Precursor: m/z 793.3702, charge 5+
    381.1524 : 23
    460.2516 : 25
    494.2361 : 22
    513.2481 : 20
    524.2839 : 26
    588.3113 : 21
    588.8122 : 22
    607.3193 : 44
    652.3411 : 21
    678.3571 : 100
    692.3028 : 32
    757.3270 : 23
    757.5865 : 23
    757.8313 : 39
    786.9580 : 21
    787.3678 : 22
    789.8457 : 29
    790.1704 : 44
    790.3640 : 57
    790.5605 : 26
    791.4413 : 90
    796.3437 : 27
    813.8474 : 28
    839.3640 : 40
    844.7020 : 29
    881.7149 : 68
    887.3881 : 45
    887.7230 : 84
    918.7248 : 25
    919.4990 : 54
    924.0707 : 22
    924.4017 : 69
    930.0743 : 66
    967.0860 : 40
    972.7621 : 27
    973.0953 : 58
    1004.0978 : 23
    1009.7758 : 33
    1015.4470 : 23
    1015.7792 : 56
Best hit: ENHLLALQQQQQQQQHQQQNENSAM[Oxidation]WHQGHGSR
Est. probability: 85%
Alternative assignments: -
Theoretical neutral mass: 3961.8123 Da | Error: +0.6 ppm | Intensity explained: 59% | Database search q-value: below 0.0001 | Measured neutral mass: 3961.815 Da
Identified fragments: 678.3571 is b6, 791.4413 is b7, 887.7230 is y22^3+i, 930.0743 is y23^3, 973.0953 is y24^3+i, 1015.7792 is y25^3+i, 919.4990 is b8, 887.3881 is y22^3, 607.3193 is b5, 692.3028 is y12^2, 844.7020 is y21^3, 813.8474 is y14^2, 972.7621 is y24^3, 524.2839 is b9^2, 460.2516 is b8^2, 381.1524 is b3, 1015.4470 is y25^3, 494.2361 is b4, 588.8122 is b10^2+i, 652.3411 is b11^2, 588.3113 is b10^2, 513.2481 is y5

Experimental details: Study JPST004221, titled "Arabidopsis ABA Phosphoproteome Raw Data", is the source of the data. Sample source (organism): Arabidopsis thaliana. Conditions of this sample: strain: Col-0; genotype: wild type; material: root; treatment: abscisic acid (ABA); dose: 50 µM; time: 0 min; extract: phosphopeptide enrichment (HAMMOC). The proteins had been digested by trypsin. Instrument: Q Exactive (fragmentation by HCD).